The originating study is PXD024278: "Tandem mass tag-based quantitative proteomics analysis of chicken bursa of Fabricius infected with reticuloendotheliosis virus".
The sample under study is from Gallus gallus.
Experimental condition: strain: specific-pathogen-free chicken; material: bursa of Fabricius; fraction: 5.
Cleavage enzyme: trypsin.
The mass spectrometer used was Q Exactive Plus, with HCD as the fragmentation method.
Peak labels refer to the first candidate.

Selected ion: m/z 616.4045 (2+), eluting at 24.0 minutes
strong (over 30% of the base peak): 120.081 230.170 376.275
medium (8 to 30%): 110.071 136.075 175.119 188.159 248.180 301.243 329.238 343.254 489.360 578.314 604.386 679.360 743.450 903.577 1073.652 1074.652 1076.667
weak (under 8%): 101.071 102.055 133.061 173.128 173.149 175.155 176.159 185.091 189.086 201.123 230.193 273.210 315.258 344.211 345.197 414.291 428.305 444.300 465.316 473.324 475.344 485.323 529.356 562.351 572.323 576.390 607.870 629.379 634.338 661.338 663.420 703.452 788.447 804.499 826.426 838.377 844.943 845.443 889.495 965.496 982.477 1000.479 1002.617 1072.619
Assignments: 230.17 tag ion, 376.28 y(1), 489.36 y(2), 329.24 b(1), 743.45 b(5), 301.24 a(1), 903.58 y(6), 604.39 y(3), 804.50 y(5), 428.31 b(2), 529.36 b(3), 703.45 y(4)
Candidate: [+229.1629]-VVTVDIK[+229.1629] (99%)
Modifications: a TMT 6/10/11-plex tag on the N-terminus and a TMT 6/10/11-plex tag on K7
Calculated mass: 1230.7953 Da
Mass error: -0.7 ppm
Matched intensity: 42%
Bond coverage: 6 of 6
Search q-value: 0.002
From protein: Protein sidekick-1 (SDK1, Q8AV58)
Residues: 1803-1809
Measured neutral mass: 1230.794 Da